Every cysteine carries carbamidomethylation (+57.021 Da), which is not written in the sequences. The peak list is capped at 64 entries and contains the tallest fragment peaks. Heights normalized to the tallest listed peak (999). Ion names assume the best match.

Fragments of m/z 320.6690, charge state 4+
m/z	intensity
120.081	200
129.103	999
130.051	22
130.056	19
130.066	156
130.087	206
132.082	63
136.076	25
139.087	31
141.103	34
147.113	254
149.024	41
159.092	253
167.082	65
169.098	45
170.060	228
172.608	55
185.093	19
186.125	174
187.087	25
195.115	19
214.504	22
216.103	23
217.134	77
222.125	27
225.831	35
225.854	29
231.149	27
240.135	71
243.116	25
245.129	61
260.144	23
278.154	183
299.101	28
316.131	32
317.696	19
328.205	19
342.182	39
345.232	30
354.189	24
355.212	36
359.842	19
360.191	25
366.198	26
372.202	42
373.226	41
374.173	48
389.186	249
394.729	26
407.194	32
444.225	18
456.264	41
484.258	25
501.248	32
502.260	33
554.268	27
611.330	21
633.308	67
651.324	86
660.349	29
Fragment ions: 129.103 -> y1-H2O, 147.113 -> y1, 159.092 -> imm W, 389.186 -> y3-H2O, 130.087 -> y1-NH3, 120.081 -> imm F, 278.154 -> y2, 186.125 -> b2, 651.324 -> y5, 217.134 -> internal-PF-CO, 633.308 -> y5-H2O, 245.129 -> internal-PF, 374.173 -> internal-PFE, 169.098 -> b2-NH3, 372.202 -> b3, 373.226 -> internal-KPF, 501.248 -> b4, 316.131 -> internal-WE, 407.194 -> y3, 554.268 -> y4, 354.189 -> b3-H2O, 260.144 -> y2-H2O, 611.330 -> b5-H2O, 444.225 -> internal-KWE
Putative peptide: GKWEKPFEMK
Conf.: 99%
Modified residues: none | Mass error: +3.0 ppm | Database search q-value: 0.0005 | Source protein: Alpha-1-antiproteinase (SERPINA1, P34955) | Protein positions: 214-223 | Species: Bos taurus | Residues whose order the peaks leave open: G1-K2

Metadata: The biological material was derived from Homo sapiens. Digestion of the proteins employed trypsin. Instrument used: Q Exactive HF. Fragmentation used: HCD.